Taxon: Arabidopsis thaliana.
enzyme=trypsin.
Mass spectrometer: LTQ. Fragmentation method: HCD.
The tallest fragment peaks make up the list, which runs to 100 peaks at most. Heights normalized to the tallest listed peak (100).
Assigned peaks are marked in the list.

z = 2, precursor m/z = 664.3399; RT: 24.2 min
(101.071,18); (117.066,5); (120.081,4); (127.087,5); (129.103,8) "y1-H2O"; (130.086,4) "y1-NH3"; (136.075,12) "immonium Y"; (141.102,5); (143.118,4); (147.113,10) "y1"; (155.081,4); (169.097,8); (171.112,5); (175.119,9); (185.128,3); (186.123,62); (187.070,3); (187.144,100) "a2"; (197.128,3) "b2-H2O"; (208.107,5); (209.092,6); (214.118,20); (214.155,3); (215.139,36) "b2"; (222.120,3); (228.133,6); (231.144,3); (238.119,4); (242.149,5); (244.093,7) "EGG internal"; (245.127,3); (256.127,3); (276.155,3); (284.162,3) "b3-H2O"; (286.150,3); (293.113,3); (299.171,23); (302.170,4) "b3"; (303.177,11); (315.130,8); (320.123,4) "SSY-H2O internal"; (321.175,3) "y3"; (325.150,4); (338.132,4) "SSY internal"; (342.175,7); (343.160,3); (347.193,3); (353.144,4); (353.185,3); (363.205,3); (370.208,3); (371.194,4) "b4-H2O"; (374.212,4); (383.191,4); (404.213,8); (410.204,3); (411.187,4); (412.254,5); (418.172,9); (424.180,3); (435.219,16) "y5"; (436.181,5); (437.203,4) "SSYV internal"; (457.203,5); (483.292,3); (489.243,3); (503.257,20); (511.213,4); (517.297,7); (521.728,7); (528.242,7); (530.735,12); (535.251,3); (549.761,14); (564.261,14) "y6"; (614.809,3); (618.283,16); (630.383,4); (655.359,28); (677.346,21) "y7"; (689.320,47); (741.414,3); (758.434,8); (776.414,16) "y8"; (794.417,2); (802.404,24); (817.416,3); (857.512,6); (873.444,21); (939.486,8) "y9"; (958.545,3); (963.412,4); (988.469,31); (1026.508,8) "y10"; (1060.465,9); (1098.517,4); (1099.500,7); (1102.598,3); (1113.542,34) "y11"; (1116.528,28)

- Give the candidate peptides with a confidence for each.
  TLSSYVIEGGSSK, almost certain

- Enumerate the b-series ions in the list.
  b2 and b3.